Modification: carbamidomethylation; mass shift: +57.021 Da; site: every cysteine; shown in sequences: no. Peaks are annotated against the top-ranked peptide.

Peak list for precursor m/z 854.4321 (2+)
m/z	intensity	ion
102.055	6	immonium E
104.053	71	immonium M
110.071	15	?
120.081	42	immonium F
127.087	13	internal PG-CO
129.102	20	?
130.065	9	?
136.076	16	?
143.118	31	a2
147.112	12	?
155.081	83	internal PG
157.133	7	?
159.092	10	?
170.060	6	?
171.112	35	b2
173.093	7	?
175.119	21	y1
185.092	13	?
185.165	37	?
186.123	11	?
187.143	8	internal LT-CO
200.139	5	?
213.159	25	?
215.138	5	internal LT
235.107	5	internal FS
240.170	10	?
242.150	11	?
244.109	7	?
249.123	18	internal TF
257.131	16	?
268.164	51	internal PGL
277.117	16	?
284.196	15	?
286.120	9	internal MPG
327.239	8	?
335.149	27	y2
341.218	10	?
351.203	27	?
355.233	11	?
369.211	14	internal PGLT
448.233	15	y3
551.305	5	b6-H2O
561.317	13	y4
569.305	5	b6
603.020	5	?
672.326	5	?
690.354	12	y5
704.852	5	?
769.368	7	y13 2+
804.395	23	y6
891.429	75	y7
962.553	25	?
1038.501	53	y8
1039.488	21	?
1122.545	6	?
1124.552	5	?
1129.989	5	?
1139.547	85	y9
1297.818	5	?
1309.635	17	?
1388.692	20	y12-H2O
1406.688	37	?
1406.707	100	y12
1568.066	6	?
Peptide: GLMPGLTFSNELICR - 0.99
Modifications: only the fixed ones | Chemical formula: C74H122N20O22S2 | Monoisotopic mass: 1706.8484 Da | Explained intensity: 65% | Backbone bonds with an ion: 11 of 14 | Neutral mass: 1706.850 Da | Order not shown by the fragments: G1-L2, P4-L6

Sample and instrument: The biological material was derived from Saccharomycopsis capsularis. Sample details: strain: NRRL Y-17639; genotype: tRNA-Leu(CAG) deletion; material: cells; treatment: sporulation condition; medium: YM agar; time: 24 days at 25 °C. Proteolysis: trypsin. Instrument | Q Exactive. These are deconvoluted peaks, so an ion of higher charge, the precursor included, can appear at its 1+ m/z.